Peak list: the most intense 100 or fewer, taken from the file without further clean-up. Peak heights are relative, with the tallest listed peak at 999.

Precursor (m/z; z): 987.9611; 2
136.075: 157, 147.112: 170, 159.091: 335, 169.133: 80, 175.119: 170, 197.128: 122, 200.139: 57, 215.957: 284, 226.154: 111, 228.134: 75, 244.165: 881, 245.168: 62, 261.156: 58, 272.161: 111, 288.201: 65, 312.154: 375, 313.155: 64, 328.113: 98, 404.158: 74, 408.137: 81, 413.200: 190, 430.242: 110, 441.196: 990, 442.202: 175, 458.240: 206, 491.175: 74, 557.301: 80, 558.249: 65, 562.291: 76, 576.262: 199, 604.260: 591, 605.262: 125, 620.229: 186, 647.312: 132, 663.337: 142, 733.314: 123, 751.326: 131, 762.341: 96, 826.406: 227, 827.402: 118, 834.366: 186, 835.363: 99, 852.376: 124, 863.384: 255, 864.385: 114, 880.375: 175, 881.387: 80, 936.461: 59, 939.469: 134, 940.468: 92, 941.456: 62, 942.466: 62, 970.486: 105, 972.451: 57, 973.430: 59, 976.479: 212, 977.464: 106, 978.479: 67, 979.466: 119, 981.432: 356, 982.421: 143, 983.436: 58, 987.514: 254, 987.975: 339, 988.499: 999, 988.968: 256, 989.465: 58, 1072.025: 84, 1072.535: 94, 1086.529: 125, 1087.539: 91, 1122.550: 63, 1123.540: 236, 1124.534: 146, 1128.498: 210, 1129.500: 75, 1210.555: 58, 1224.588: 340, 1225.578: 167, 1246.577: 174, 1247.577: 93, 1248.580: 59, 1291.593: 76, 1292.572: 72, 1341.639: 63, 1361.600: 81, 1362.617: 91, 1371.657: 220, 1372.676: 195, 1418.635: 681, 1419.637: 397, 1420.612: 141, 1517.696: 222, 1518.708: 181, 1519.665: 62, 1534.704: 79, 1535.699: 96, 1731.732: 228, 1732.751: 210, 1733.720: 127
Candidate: (+26.02)-IGDEYFTFITDC(+57.02)KDPK
Probability: 90%
Alternative assignments: none close
Modified residues: an acetaldehyde adduct on the N-terminus and carbamidomethylation on C12; Error: -0.2 ppm; Bond coverage: 12 of 15; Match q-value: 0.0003; Source protein: T-complex protein 1 subunit gamma (Cct3, P80318); Measured neutral mass: 1973.908 Da; Stretches of unproven order: I1-G2, C12-D14
Fragment annotation: 136.08 -> imm Y, 147.11 -> y(1), 169.13 -> a(2), 197.13 -> b(2), 226.15 -> y(2)-H2O, 244.17 -> y(2), 245.17 -> y(2) isotope, 312.15 -> b(3), 313.16 -> b(3) isotope, 404.16 -> int DC(+57.02)K, 408.14 -> int DEY, 413.20 -> a(4), 441.20 -> b(4), 442.20 -> b(4) isotope, 576.26 -> a(5), 604.26 -> b(5), 605.26 -> b(5) isotope, 647.31 -> y(5), 733.31 -> b(6)-H2O, 751.33 -> b(6), 762.34 -> y(6), 834.37 -> b(7)-H2O, 835.36 -> b(7)-H2O isotope, 852.38 -> b(7), 863.38 -> y(7), 864.39 -> y(7) isotope, 976.48 -> y(8), 981.43 -> b(8)-H2O, 1123.54 -> y(9), 1124.53 -> y(9) isotope, 1224.59 -> y(10), 1371.66 -> y(11), 1517.70 -> y(12)-NH3, 1518.71 -> y(12)-NH3 isotope, 1534.70 -> y(12), 1535.70 -> y(12) isotope

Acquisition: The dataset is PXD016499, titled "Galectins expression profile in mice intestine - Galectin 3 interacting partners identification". Sample: Mus musculus. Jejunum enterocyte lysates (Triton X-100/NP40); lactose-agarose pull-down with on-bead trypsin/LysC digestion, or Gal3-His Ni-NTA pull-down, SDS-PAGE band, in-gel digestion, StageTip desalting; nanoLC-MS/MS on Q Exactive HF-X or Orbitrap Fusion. Sample conditions: strain: C57BL/6; material: jejunum enterocytes. Digestion protease: trypsin. Which fragmentation method? HCD.